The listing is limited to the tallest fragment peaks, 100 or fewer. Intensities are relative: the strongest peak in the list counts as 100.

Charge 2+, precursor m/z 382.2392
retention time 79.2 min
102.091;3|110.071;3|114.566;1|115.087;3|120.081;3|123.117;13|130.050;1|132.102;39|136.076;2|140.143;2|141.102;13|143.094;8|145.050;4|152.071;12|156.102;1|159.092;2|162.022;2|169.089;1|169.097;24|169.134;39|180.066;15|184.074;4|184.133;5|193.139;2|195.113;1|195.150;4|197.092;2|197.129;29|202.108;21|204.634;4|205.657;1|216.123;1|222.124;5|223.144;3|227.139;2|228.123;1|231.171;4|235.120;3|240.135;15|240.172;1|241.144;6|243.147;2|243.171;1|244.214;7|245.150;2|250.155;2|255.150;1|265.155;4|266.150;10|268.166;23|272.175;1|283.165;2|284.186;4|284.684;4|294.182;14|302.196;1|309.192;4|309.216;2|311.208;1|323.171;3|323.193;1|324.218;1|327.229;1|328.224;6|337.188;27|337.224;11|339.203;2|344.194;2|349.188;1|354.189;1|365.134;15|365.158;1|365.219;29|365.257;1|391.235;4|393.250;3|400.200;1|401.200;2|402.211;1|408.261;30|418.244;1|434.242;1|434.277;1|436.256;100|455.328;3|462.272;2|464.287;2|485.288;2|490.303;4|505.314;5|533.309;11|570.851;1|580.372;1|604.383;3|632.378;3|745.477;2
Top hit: APAPVPVL
ID confidence: 0.98
Chemical formula: C37H62N8O9
Calculated monoisotopic mass: 762.4640 Da
Mass error: -0.2 ppm
Matched intensity: 55%
Organism: Homo sapiens
Order taken from the database: A1-P2
Interpreted peaks:
b5	436.256
y1	132.102
a5	408.261
int PAPV	365.219
b4	337.188
b2	169.097
int APV	268.166
b3	240.135
int PVP	294.182
a2	141.102
b6	533.309
int PAP	266.150
y3	328.224
a6	505.314
b3-H2O	222.124
a4	309.192
y2	231.171
a7	604.383
int PVPV	393.250
b7	632.378
int PAPVP	462.272
b5-H2O	418.244

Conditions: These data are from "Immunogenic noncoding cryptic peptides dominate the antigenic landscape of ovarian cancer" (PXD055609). The sample material stems from Homo sapiens. Take into account that no protease digestion was applied to these peptides. Data were collected with HCD fragmentation on Orbitrap Eclipse.